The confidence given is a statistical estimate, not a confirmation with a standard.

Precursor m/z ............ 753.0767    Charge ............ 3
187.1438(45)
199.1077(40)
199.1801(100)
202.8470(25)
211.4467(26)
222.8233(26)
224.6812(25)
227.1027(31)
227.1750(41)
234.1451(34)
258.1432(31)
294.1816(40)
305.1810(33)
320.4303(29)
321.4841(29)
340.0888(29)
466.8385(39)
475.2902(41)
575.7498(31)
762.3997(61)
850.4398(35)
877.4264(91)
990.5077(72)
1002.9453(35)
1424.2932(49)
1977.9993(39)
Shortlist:
- IIESITGPEITIIDSAEAVASK | 0.90
Modifications: none | Formula: C99H169N23O36 | Theoretical neutral mass: 2256.2101 Da | Precursor error: -0.8 ppm | Explained intensity: 53% | From protein: Glutamate racemase (murI, Q8KFN8) | Position in protein: 200-221
Peak labels:
a2	199.18
y9	877.43
y10	990.51
y8	762.40
y5	475.29
b2	227.18
PE-CO internal	199.11
y2	234.15
y3	305.18
PE internal	227.10
VAS internal	258.14

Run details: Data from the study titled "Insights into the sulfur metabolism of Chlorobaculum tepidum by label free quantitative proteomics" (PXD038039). Species sampled: Chlorobaculum tepidum TLS. Sample details: material: whole cell lysate; time: 40 hours post incubation. Cleavage enzyme: trypsin. The method of fragmentation was HCD.